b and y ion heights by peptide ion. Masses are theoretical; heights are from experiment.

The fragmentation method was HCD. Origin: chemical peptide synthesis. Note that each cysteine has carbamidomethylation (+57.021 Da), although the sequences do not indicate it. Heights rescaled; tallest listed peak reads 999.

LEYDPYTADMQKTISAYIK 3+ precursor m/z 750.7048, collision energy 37
147.113: 515 "y1"
243.134: 999 "b2"
260.197: 334 "y2"
406.197: 39 "b3"
423.260: 145 "y3"
494.297: 106 "y4"
521.224: 46 "b4"
581.329: 209 "y5"
649.345: 81 "y11 2+"
684.863: 39 "y12 2+"
694.413: 148 "y6"
735.387: 168 "y13 2+"
795.461: 242 "y7"
816.919: 83 "y14 2+"
865.445: 244 "y15 2+"
923.556: 200 "y8"
1004.490: 41 "y17 2+"
1051.615: 122 "y9"
1182.655: 150 "y10"
1297.682: 151 "y11"
1368.719: 140 "y12"
1469.767: 110 "y13"

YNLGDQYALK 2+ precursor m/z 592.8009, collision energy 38
147.113: 774 "y1"
260.197: 458 "y2"
278.114: 999 "b2"
331.234: 420 "y3"
391.198: 51 "b3"
494.297: 227 "y4"
622.356: 135 "y5"
691.305: 31 "b6"
737.383: 118 "y6"
794.404: 488 "y7"
907.488: 180 "y8"
1021.531: 72 "y9"

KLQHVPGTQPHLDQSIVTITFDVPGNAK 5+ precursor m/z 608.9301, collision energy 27
147.113: 28 "y1"
218.150: 10 "y2"
242.186: 11 "b2"
243.637: 84 "y5 2+"
254.154: 15 "b7 3+"
254.156: 15 "b4 2+"
293.171: 12 "y6 2+"
303.690: 104 "b5 2+"
389.214: 35 "y4"
424.219: 73 "y8 2+"
474.743: 54 "y9 2+"
486.267: 999 "y5"
495.280: 11 "b9 2+"
507.304: 120 "b4"
527.283: 56 "b14 3+"
531.285: 30 "y10 2+"
556.294: 203 "b15 3+"
585.336: 265 "y6"
593.988: 92 "b16 3+"
606.372: 124 "b5"
627.011: 77 "b17 3+"
631.343: 14 "y12 2+"
660.694: 241 "b18 3+"
700.362: 419 "y7"
726.391: 76 "b13 2+"
727.383: 17 "y20 3+"
731.401: 24 "y14 2+"
732.071: 53 "b20 3+"
790.421: 49 "b14 2+"
833.937: 309 "b15 2+"
847.431: 279 "y8"
890.479: 313 "b16 2+"
940.013: 206 "b17 2+"
948.479: 216 "y9"
990.537: 111 "b18 2+"
1047.079: 22 "b19 2+"
1061.563: 24 "y10"

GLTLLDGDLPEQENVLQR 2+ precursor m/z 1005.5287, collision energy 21
171.113: 6 "b2"
175.119: 92 "y1"
272.160: 66 "b3"
303.178: 97 "y2"
385.245: 126 "b4"
416.262: 193 "y3"
498.329: 151 "b5"
515.330: 35 "y4"
556.788: 7 "y9 2+"
613.356: 123 "b6"
629.373: 74 "y5"
670.377: 32 "b7"
699.355: 4 "y12 2+"
756.868: 14 "y13 2+"
758.416: 66 "y6"
785.404: 185 "b8"
813.410: 55 "y14 2+"
869.952: 60 "y15 2+"
886.474: 45 "y7"
898.488: 413 "b9"
920.476: 52 "y16 2+"
995.541: 10 "b10"
1015.517: 23 "y8"
1112.569: 999 "y9"
1124.583: 21 "b11"
1225.654: 123 "y10"
1252.642: 21 "b12"
1340.680: 51 "y11"
1381.685: 22 "b13"
1397.702: 155 "y12"
1495.728: 13 "b14"
1512.729: 186 "y13"
1594.796: 50 "b15"
1625.813: 57 "y14"
1707.880: 18 "b16"
1738.897: 4 "y15"
1835.938: 17 "b17"

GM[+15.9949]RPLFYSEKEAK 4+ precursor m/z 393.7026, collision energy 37
147.113: 911 "y1"
181.086: 292 "b3 2+"
205.064: 64 "b2"
218.150: 673 "y2"
286.155: 245 "b5 2+"
346.185: 206 "y6 2+"
347.193: 413 "y3"
361.165: 638 "b3"
427.716: 141 "y7 2+"
458.218: 69 "b4"
475.287: 513 "y4"
571.302: 239 "b5"
604.330: 278 "y5"
606.319: 62 "y10 2+"
691.362: 999 "y6"
854.425: 358 "y7"
1001.494: 78 "y8"

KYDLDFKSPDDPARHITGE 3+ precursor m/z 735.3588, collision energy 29
148.060: 569 "y1"
205.082: 210 "y2"
306.130: 217 "y3"
407.193: 132 "b3"
440.735: 569 "y8 2+"
498.249: 128 "y9 2+"
520.277: 106 "b4"
604.289: 371 "y11 2+"
635.304: 279 "b5"
647.805: 115 "y12 2+"
662.806: 303 "b11 2+"
712.374: 258 "y6"
782.372: 167 "b6"
785.386: 217 "y14 2+"
842.900: 198 "y15 2+"
880.464: 999 "y8"
899.442: 210 "y16 2+"
910.467: 140 "b7"
956.955: 287 "y17 2+"
995.490: 193 "y9"
997.499: 112 "b8"
1000.497: 135 "b17 2+"
1038.487: 255 "y18 2+"
1207.570: 331 "y11"
1294.602: 141 "y12"

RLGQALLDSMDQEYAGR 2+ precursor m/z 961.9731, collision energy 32
175.119: 501 "y1"
232.140: 53 "y2"
270.192: 32 "b2"
303.178: 101 "y3"
455.272: 54 "b4"
466.241: 275 "y4"
477.772: 43 "b9 2+"
526.310: 35 "b5"
595.283: 42 "y5"
639.394: 87 "b6"
664.835: 46 "b12 2+"
723.342: 955 "y6"
729.356: 92 "b13 2+"
752.478: 171 "b7"
867.505: 999 "b8"
1056.442: 872 "y9"
1085.577: 115 "b10"
1171.468: 133 "y10"
1200.604: 747 "b11"
1284.552: 89 "y11"
1328.663: 73 "b12"
1397.637: 84 "y12"
1457.705: 190 "b13"
1468.674: 71 "y13"
1620.769: 55 "b14"
1653.754: 57 "y15"
1748.827: 112 "b16"
1766.838: 94 "y16"

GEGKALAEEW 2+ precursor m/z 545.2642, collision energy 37
187.071: 183 "b2"
205.097: 999 "y1"
244.093: 47 "b3"
314.177: 41 "b7 2+"
334.140: 44 "y2"
372.188: 72 "b4"
443.219: 254 "b9 2+"
443.225: 254 "b5"
452.232: 13 "y8 2+"
556.309: 219 "b6"
627.346: 181 "b7"
756.389: 141 "b8"
885.431: 97 "b9"
903.457: 39 "y8"

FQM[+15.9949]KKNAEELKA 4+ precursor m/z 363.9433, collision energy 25
166.121: 60 "y3 2+"
218.150: 889 "y2"
276.134: 441 "b2"
276.136: 441 "b4 2+"
288.818: 75 "b7 3+"
301.503: 59 "y8 3+"
331.234: 961 "y3"
331.832: 376 "b8 3+"
374.846: 120 "b9 3+"
393.213: 185 "y10 3+"
397.205: 238 "b6 2+"
412.541: 83 "b10 3+"
423.170: 57 "b3"
432.723: 381 "b7 2+"
435.899: 345 "y11 3+"
451.751: 44 "y8 2+"
455.239: 160 "b11 3+"
460.277: 999 "y4"
497.245: 508 "b8 2+"
515.798: 44 "y9 2+"
561.766: 241 "b9 2+"
589.316: 250 "y10 2+"
589.319: 250 "y5"
618.308: 76 "b10 2+"
660.356: 37 "y6"

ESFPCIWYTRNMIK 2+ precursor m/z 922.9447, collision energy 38
147.113: 300 "y1"
217.082: 229 "b2"
260.197: 87 "y2"
391.237: 66 "y3"
661.381: 101 "y5"
741.373: 164 "y11 2+"
762.429: 166 "y6"
925.492: 498 "y7"
1111.572: 999 "y8"
1224.656: 317 "y9"
1384.686: 328 "y10"
1481.739: 602 "y11"

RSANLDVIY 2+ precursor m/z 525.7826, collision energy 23
182.081: 410 "y1"
295.165: 199 "y2"
329.169: 52 "b6 2+"
378.704: 226 "b7 2+"
394.234: 4 "y3"
429.220: 6 "b4"
435.246: 79 "b8 2+"
542.305: 16 "b5"
657.331: 213 "b6"
756.400: 999 "b7"
869.484: 507 "b8"

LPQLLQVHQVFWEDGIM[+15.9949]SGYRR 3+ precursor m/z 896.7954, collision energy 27
175.119: 275 "y1"
211.144: 292 "b2"
339.203: 904 "b3"
452.287: 732 "b4"
478.243: 999 "y8 2+"
565.371: 242 "b5"
693.429: 205 "b6"
766.851: 211 "y12 2+"
880.415: 228 "y14 2+"
948.944: 728 "y15 2+"
998.478: 432 "y16 2+"
1062.508: 717 "y17 2+"
1119.050: 658 "y18 2+"
1175.592: 327 "y19 2+"
1239.621: 288 "y20 2+"